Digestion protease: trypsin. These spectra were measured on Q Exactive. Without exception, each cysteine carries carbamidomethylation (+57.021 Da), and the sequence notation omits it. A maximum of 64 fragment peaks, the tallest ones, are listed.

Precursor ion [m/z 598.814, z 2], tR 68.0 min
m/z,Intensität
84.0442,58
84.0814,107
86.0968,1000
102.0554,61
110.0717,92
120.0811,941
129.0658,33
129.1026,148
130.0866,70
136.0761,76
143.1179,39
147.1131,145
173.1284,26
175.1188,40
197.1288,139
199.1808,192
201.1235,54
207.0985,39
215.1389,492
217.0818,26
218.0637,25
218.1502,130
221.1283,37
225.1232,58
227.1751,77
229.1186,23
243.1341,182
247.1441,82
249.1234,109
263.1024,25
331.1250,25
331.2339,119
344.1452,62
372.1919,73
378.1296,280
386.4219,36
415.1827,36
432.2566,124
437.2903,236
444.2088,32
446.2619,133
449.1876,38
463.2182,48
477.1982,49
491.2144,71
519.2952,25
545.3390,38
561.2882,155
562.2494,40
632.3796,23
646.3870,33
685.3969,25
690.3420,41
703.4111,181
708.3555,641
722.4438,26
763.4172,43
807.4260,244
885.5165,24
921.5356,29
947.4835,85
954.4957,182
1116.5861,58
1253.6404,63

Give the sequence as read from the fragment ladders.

From precursor m/z 598.814 and charge 2+, the neutral mass comes to 1195.613 Da.

y series, reading in from the C-terminus, initial value water plus a proton (19.018):
y1 147.1131: +128.0953 = K
y2 218.1502: +71.0371 = A
y3 331.2339: +113.0837 = L/I
y4 446.2619: +115.0280 = D
y5 561.2882: +115.0263 = D
y6 708.3555: +147.0673 = F
y7 807.4260: +99.0705 = V
y8 954.4957: +147.0697 = F
Beyond the last y ion, up to the whole peptide (MH+): 242.13 = a gap that may be E + L/I, or K + N (this step gives no order)

So far the sequence reads <gap 242.13>FVFDDLAK, with masses in place of the unread parts. L = Leu or Ile.

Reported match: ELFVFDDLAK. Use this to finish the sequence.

242.13 Da is EL, whose residues add up to 242.127.
Peptide mass: 1195.612 Da (calculated).

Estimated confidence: 99%
Fragment assignments: 84.0442 E-18 immonium | 84.0814 K-17 immonium | 86.0968 L/I immonium | 102.0554 a(1) | 120.0811 F immonium | 129.1026 y(1)-18 | 130.0866 y(1)-17 | 147.1131 y(1) | 201.1235 y(2)-17 | 215.1389 a(2) | 218.1502 y(2) | 225.1232 b(2)-18 | 229.1186 int DL | 243.1341 b(2) | 247.1441 int FV | 263.1024 int FD | 331.2339 y(3) | 344.1452 int DDL | 372.1919 b(3)-18 | 378.1296 int FDD | 415.1827 int DDLA | 446.2619 y(4) | 477.1982 int VFDD | 491.2144 int FDDL | 561.2882 y(5) | 690.3420 y(6)-18 | 708.3555 y(6) | 807.4260 y(7) | 954.4957 y(8)
Likely also present: VSENLYALSLGTIGVTR (3+), giving 175.1188 y(1) | 432.2566 y(4) | 545.3390 y(5) | 646.3870 y(6) | 703.4111 y(7)